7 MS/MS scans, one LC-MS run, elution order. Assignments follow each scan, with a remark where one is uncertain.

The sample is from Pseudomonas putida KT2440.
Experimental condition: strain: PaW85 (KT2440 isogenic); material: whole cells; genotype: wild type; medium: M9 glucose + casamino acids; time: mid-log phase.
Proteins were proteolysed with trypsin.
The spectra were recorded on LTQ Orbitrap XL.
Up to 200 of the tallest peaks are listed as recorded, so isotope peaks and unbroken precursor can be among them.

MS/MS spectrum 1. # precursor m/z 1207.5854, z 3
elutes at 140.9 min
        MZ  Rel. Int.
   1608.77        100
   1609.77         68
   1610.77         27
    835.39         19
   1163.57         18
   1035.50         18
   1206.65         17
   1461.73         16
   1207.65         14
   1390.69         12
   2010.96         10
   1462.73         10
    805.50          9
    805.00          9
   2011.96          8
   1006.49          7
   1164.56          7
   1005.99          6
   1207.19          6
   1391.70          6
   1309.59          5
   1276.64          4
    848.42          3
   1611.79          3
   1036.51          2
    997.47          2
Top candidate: NYSSPPNFGAQLVAGVLSDAGLNAQWAEEVEVMR at M+1 (prob. 45%); QARDLFVQWC[Carbamidomethyl]EAAGC[Carbamidomethyl]EVSVDGVGNIFARRPGR (prob. 15%); NYSSPPN[Deamidated]FGAQLVAGVLSDAGLNAQWAEEVEVMR (prob. 5%); NYSSPPNFGAQLVAGVLSDAGLN[Deamidated]AQWAEEVEVMR (prob. 5%)
Fragment matches under the best match: y22-H2O++ 1163.57

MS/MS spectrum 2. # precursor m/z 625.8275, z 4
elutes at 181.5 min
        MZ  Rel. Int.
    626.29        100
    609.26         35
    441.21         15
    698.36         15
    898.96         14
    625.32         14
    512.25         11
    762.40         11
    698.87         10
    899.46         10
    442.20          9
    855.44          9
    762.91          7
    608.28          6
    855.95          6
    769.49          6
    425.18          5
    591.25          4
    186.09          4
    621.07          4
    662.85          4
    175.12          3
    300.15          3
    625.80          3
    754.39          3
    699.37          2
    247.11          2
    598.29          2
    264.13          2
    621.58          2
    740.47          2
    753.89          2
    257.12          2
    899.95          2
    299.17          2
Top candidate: QYIANLSWQATHDALTGLANRR at M+1 (prob. 90%)
Elemental formula: C109H171N35O33 | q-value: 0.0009 | From protein: Diguanylate cyclase with phosphodiesterase domain (yegE, Q88M14)
Fragment matches: y1 175.12; a2 264.13; internal IAN 299.17; internal DAL 300.15; internal ATHD 425.18; precursor-H2O++++ 621.07; y12++ 662.85; y14-NH3++ 753.89; y14-NH3++ iso1 754.39; y14++ 762.40; y14++ iso1 762.91; y15++ 855.44; y15++ iso1 855.95; y16++ 898.96; y16++ iso1 899.46

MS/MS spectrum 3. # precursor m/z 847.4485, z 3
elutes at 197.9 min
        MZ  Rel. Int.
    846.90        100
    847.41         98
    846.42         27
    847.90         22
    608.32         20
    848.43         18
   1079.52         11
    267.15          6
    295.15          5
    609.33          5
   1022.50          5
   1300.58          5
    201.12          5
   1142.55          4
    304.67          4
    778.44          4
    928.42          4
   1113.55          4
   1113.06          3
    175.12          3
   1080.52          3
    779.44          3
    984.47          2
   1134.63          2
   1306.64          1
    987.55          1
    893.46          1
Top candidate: SILTVDKMVFVNLGEDGLPAAHGR at M+1 (prob. 90%)
Elemental formula: C112H183N31O34S | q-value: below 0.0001 | From protein: Long-chain acyl-CoA thioester hydrolase family protein (PP_4975, Q88D52)
Fragment matches: y1 175.12; b2 201.12; y6++ 304.67; y6 608.32; y6 iso1 609.33; y8 778.44; y8 iso1 779.44; y9 893.46; b9 987.55; y10 1022.50; y11 1079.52; y11 iso1 1080.52; b10 1134.63; y13 1306.64

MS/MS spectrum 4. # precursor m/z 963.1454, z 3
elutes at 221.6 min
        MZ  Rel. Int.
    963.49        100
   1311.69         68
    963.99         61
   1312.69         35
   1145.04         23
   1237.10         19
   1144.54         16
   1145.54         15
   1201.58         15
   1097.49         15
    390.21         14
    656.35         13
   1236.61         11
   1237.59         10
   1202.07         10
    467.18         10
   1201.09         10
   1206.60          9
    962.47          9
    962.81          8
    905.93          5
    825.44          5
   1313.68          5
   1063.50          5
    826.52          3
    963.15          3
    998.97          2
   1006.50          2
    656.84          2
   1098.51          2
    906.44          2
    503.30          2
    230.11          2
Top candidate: LATQALYQWHMAQHSLNEIEAQFR at M+2 (prob. 90%)
Elemental formula: C129H193N37O37S | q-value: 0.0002 | From protein: Transcription antitermination protein NusB (nusB, Q88QH5)
Fragment matches: y15++ 905.93; y15++ iso1 906.44; precursor+++ 962.47; precursor+++ iso1 962.81; precursor+++ iso2 963.15; y16++ 998.97; y8 1006.50; y18++ 1144.54; y18++ iso1 1145.04; y18++ iso2 1145.54; y19++ 1201.09; y19++ iso1 1201.58; y19++ iso2 1202.07; y10 1206.60; y20++ 1236.61

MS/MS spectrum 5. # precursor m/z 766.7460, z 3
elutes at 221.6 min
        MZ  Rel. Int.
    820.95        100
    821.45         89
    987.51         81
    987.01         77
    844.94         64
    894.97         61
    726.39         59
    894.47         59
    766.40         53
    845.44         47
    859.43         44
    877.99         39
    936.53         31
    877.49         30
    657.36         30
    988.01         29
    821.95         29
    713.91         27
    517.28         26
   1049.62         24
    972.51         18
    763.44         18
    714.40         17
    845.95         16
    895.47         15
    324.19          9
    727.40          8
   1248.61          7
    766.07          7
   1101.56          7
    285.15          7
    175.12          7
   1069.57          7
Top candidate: RPFEPVPILFELNEEQIAR at M+1 (prob. 90%)
Elemental formula: C106H165N27O30 | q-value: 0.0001 | From protein: Peptidoglycan D,D-transpeptidase MrdA (mrdA-II, Q88DL8)
Fragment matches: y1 175.12; b6 726.39; b6 iso1 727.40; y7 859.43; b8 936.53; y8 972.51; b9 1049.62; y9 1101.56; y10 1248.61

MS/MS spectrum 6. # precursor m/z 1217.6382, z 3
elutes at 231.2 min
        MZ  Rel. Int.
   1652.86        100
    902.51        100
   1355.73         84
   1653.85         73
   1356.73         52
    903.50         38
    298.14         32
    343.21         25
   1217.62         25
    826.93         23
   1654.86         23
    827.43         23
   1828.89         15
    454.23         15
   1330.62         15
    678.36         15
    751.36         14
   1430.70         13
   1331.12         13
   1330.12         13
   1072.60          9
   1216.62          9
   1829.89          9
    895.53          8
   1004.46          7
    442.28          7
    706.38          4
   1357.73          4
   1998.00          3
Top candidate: VIGLNLDGIGGSALTDSSIDVPEAPGEGIPVTYVPAR at M+1 (prob. 60%)
Fragment matches: internal PEA 298.14; y3 343.21; y4 442.28; internal PGEGI 454.23; y13++ 678.36; y6 706.38; y16++ 826.93; y16++ iso1 827.43; b9 895.53; y8 902.51; y8 iso1 903.50; y10 1072.60; y13 1355.73; y13 iso1 1356.73; y13 iso2 1357.73; y16 1652.86; y16 iso1 1653.85; y16 iso2 1654.86; b21 1998.00

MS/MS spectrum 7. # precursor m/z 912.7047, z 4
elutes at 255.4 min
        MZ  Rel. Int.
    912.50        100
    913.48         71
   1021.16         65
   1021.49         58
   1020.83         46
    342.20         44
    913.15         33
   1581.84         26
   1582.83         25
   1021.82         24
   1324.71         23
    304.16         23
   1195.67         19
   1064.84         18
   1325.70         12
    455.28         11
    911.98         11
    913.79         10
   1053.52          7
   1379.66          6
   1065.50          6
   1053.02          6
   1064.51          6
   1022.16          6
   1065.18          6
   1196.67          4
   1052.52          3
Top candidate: DLLLMPDQMMLQIHESIGHPLEMDRILGDER at M+2 (prob. 60%)
Fragment matches: y2 304.16; b3 342.20; b4 455.28; y26+++ 1020.83; y26+++ iso1 1021.16; y26+++ iso2 1021.49; y26+++ iso3 1021.82; y18++ 1052.52; y18++ iso1 1053.02; y18++ iso2 1053.52; y27+++ 1064.51; y27+++ iso1 1064.84; y27+++ iso2 1065.18